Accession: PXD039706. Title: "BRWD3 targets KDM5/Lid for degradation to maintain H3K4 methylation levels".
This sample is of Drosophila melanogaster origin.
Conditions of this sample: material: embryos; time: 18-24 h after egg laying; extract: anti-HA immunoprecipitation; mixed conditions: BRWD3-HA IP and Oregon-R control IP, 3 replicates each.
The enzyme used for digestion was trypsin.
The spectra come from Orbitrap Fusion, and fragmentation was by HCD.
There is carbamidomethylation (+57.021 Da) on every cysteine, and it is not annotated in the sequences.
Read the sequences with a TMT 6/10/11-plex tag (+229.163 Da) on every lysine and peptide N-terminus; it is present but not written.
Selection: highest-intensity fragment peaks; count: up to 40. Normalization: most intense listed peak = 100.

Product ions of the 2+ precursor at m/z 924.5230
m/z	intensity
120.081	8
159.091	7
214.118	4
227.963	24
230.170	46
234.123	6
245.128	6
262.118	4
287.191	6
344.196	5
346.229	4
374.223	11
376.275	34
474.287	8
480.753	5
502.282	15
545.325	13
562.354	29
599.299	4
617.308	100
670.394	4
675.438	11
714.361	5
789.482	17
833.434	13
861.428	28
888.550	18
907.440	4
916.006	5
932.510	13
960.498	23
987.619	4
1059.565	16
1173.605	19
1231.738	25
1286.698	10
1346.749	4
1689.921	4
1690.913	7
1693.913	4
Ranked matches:
1) GSQDPFVVNIWK	high
Modifications: only the fixed ones
Mass error: -1.8 ppm
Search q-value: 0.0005
Neutral mass: 1847.031 Da
Peak annotations: 120.081 imm F | 159.091 imm W | 214.118 int. VN | 230.170 cleaved tag | 245.128 int. PF | 287.191 b1 | 344.196 int. PFV | 346.229 a2 | 374.223 b2 | 376.275 y1 | 474.287 a3 | 502.282 b3 | 545.325 y2-NH3 | 562.354 y2 | 599.299 b4-H2O | 617.308 b4 | 670.394 int. PFVVNI | 675.438 y3 | 714.361 b5 | 789.482 y4 | 833.434 a6 | 861.428 b6 | 888.550 y5 | 916.006 prec-NH3²⁺ | 960.498 b7 | 987.619 y6 | 1059.565 b8 | 1173.605 b9 | 1231.738 y8 | 1286.698 b10